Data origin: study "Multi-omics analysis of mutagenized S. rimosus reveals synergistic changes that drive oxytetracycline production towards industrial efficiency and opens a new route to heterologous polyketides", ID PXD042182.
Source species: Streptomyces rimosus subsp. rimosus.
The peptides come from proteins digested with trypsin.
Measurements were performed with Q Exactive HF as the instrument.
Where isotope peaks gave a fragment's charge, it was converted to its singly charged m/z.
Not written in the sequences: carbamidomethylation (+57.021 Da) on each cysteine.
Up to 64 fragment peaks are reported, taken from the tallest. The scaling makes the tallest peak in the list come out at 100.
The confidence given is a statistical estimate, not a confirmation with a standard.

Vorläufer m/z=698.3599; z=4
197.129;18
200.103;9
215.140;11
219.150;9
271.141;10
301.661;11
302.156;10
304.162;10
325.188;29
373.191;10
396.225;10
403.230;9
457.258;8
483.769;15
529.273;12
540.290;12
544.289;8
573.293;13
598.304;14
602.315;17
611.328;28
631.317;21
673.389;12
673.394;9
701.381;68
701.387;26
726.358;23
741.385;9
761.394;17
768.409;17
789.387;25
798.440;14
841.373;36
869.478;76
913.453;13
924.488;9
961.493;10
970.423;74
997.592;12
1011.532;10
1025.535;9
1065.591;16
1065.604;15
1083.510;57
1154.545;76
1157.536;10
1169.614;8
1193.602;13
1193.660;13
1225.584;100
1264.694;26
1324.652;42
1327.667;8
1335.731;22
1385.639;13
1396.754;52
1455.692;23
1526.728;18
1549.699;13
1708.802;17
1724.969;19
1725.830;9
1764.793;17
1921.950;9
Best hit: KHAGHAVPAPVQAAMVAALEDDAHVER (confidence 99%)
PTMs: none
Monoisotopic mass: 2789.4031 Da
Explained intensity: 69%
Backbone bonds with an ion: 20 of 26
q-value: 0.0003
From protein: LL-diaminopimelate aminotransferase (dapL1, A0ABY3YSN7)
Protein positions: 246-272
Residues the ladder does not order: K1-A6, E26-R27
Annotation:
197.129;18 "internal VP"
200.103;9 "internal QA"
215.140;11 "unassigned"
219.150;9 "unassigned"
271.141;10 "internal QAA"
301.661;11 "b6++"
302.156;10 "internal AMV"
304.162;10 "y2"
325.188;29 "internal PVQ"
373.191;10 "internal AAMV"
396.225;10 "internal APVQ"
403.230;9 "y3"
457.258;8 "unassigned"
483.769;15 "b10++"
529.273;12 "unassigned"
540.290;12 "y4"
544.289;8 "unassigned"
573.293;13 "unassigned"
598.304;14 "internal PVQAAM"
602.315;17 "b6"
611.328;28 "y5"
631.317;21 "unassigned"
673.389;12 "a7"
673.394;9 "unassigned"
701.381;68 "b7"
701.387;26 "unassigned"
726.358;23 "y6"
741.385;9 "unassigned"
761.394;17 "unassigned"
768.409;17 "unassigned"
789.387;25 "unassigned"
798.440;14 "b8"
841.373;36 "y7"
869.478;76 "b9"
913.453;13 "unassigned"
924.488;9 "unassigned"
961.493;10 "unassigned"
970.423;74 "y8"
997.592;12 "unassigned"
1011.532;10 "unassigned"
1025.535;9 "unassigned"
1065.591;16 "b11"
1065.604;15 "unassigned"
1083.510;57 "y9"
1154.545;76 "y10"
1157.536;10 "unassigned"
1169.614;8 "unassigned"
1193.602;13 "unassigned"
1193.660;13 "b12"
1225.584;100 "y11"
1264.694;26 "b13"
1324.652;42 "y12"
1327.667;8 "unassigned"
1335.731;22 "b14"
1385.639;13 "unassigned"
1396.754;52 "unassigned"
1455.692;23 "y13"
1526.728;18 "y14"
1549.699;13 "unassigned"
1708.802;17 "y16-NH3"
1724.969;19 "unassigned"
1725.830;9 "y16"
1764.793;17 "unassigned"
1921.950;9 "y18"